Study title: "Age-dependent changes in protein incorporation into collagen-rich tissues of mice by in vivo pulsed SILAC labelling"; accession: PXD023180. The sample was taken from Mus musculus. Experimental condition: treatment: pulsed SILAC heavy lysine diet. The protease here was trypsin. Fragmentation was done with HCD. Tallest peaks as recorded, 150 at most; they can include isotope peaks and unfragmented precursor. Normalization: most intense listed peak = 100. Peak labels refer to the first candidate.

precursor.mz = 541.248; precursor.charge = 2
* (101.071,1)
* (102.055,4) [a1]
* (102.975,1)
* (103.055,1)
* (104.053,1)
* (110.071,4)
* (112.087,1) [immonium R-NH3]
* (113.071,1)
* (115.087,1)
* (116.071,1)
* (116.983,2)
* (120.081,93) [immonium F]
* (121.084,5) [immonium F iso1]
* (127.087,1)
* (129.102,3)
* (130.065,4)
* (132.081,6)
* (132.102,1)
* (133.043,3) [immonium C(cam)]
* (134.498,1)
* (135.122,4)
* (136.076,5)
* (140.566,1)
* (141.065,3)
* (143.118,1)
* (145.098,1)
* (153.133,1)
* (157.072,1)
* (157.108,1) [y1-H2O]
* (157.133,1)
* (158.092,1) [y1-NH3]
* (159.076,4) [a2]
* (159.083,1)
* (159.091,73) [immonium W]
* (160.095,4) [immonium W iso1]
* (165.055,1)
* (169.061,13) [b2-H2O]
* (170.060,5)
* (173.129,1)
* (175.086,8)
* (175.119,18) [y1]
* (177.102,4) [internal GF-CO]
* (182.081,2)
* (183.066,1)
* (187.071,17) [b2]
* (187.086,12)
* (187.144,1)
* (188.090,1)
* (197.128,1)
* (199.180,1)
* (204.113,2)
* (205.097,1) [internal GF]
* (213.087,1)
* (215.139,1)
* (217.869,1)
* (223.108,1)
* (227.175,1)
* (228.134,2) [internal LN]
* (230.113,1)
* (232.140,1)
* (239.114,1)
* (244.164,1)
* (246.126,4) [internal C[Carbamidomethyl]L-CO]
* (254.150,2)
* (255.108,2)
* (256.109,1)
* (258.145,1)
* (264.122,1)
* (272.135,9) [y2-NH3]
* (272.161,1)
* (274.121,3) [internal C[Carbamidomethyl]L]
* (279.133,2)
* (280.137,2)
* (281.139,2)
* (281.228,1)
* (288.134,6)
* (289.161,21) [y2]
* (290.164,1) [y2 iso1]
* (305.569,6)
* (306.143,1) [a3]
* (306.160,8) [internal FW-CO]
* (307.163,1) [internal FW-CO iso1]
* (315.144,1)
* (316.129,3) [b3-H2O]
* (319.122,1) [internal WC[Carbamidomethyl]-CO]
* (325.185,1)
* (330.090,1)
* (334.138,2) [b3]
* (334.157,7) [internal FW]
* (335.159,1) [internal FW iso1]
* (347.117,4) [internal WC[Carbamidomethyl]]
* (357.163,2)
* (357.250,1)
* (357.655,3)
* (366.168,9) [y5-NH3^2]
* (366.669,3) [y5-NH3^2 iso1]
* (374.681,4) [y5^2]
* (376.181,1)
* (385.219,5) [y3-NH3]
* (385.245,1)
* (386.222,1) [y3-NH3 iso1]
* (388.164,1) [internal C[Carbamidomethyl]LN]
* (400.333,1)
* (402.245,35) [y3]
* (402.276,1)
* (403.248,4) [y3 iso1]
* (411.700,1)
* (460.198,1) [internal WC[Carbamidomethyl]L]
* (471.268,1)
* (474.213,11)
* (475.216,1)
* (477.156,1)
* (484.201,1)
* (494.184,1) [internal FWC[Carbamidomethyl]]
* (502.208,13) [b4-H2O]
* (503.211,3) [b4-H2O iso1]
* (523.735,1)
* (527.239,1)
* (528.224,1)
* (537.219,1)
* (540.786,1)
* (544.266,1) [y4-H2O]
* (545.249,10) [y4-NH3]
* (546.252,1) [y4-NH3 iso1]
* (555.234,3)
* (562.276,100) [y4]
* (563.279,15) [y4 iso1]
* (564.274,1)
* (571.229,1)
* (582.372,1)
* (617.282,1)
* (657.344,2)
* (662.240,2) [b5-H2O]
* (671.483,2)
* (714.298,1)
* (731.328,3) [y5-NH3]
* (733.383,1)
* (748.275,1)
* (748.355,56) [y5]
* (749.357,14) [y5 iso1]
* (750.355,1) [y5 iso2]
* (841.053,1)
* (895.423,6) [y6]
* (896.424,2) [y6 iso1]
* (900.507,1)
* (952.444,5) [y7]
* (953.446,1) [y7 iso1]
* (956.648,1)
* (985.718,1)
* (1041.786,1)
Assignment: EGFWC[Carbamidomethyl]LNR, probability 99%
Chemical formula: C48H68N14O13S
Share of listed intensity explained: 80%
Cleavages seen: 7 of 7
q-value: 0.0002
Protein match: Cartilage intermediate layer protein 1 (Cilp, Q66K08)
Residues: 115-122
Observed mass: 1080.481 Da